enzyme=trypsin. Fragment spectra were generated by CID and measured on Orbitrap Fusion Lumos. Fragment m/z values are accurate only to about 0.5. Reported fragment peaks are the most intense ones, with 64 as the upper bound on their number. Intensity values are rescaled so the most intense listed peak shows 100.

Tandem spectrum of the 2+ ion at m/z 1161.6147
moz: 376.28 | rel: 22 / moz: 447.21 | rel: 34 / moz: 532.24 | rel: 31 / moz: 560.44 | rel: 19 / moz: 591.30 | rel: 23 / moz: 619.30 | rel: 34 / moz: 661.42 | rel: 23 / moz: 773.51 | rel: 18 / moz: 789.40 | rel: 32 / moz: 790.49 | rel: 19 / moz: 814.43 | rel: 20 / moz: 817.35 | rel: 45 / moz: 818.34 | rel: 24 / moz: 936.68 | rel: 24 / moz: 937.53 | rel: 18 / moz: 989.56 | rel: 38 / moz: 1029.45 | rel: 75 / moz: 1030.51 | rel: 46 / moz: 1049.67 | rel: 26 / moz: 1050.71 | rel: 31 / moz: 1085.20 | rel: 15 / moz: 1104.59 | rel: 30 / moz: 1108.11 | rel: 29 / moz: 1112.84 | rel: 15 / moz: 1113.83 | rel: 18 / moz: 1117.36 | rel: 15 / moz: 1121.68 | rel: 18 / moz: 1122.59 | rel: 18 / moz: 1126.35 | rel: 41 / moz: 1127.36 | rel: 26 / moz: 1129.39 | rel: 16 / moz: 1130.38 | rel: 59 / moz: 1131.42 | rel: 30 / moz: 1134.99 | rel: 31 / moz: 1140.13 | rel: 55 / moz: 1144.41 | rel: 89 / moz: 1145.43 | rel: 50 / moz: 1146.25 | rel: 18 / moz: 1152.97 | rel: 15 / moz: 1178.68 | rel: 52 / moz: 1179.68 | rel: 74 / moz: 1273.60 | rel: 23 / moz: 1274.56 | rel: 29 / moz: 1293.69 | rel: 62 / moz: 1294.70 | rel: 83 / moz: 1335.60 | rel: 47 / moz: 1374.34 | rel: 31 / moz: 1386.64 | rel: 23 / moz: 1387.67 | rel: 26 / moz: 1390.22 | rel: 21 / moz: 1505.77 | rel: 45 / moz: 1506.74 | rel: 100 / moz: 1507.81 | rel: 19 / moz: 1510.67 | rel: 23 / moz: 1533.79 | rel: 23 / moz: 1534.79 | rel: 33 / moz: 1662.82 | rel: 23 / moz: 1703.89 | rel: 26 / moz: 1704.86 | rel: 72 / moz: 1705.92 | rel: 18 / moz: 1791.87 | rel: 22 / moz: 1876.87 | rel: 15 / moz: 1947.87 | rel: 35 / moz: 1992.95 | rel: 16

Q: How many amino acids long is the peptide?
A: A total of 17 residues.

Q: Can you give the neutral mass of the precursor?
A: 2321.215 Da, from (m/z − 1.00728) × 2.

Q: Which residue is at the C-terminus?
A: That is lysine (K).

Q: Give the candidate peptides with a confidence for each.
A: [+229.1629]-TSNSPTPDDELFQTLAK[+229.1629]
Certainty: 0.99

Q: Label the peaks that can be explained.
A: 376.28 (y1); 447.21 (y2); 560.44 (y3); 661.42 (y4); 789.40 (y5); 936.68 (y6); 1049.67 (y7); 1178.68 (y8); 1293.69 (y9); 1505.77 (y11); 1703.89 (y13); 532.24 (b3); 619.30 (b4); 817.35 (b6); 1029.45 (b8); 1144.41 (b9); 1273.60 (b10); 1386.64 (b11); 1533.79 (b12); 591.30 (a4); 790.49 (y5 isotope); 818.34 (b6 isotope); 937.53 (y6 isotope); 1030.51 (b8 isotope); 1145.43 (b9 isotope)

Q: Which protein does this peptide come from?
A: Carboxypeptidase N catalytic chain (Cpn1, Q9JJN5), residues 240 to 256.

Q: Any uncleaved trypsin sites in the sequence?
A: No missed sites.

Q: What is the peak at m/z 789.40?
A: mz=789.40; ion=y5; description=the last 5 residues (QTLAK), charge 1+